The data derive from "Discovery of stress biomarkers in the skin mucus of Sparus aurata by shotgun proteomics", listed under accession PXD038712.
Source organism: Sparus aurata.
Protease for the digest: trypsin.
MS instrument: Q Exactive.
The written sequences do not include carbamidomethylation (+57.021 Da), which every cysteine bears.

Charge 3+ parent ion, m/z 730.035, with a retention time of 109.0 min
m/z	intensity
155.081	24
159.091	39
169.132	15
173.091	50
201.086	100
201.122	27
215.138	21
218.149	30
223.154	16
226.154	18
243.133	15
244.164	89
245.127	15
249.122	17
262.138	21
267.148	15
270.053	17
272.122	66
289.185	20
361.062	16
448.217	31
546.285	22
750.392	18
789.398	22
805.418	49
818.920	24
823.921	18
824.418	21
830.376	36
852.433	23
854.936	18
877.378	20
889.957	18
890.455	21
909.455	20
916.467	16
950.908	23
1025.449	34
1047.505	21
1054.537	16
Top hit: AEAVNGPTTEDGLKPFIWDK [very likely, 90%]
Modified residues: none
Molecular formula: C99H150N24O32
Calculated mass: 2187.0848 Da
Share of listed intensity explained: 40%
Cleavages seen: 8 of 19
Protein's organism: Sparus aurata
Measured neutral mass: 2187.083 Da
Marked peaks: immonium W 159.09; a2 173.09; b2 201.09; y2 262.14; b3 272.12; y3 448.22; y6 805.42; y14^2+ 823.92; y14^2+ 13C 824.42; y15^2+ 852.43; y16^2+ 909.46